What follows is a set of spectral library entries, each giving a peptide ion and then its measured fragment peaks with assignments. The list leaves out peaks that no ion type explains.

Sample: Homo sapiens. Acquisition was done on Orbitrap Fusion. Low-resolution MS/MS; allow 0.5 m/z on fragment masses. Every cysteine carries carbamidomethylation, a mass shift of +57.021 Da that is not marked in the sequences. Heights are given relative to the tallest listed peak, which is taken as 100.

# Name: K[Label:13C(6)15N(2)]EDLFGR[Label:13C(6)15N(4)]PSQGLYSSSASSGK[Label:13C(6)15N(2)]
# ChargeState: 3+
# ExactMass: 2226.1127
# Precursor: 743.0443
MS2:
212.2: I = 62 y(2)
299.2: I = 51 y(3)
386.2: I = 33 y(4)
718.4: I = 32 y(8)
737.1: I = 48 precursor-H2O³⁺
794.0: I = 48 y(16)²⁺
867.6: I = 65 y(17)²⁺
881.4: I = 25 y(9)
972.7: I = 22 y(19)-H2O²⁺
981.7: I = 100 y(19)²⁺
1037.2: I = 26 b(20)²⁺ or y(20)-H2O²⁺
1046.2: I = 88 y(20)²⁺
END
Certainty: very strong, 99%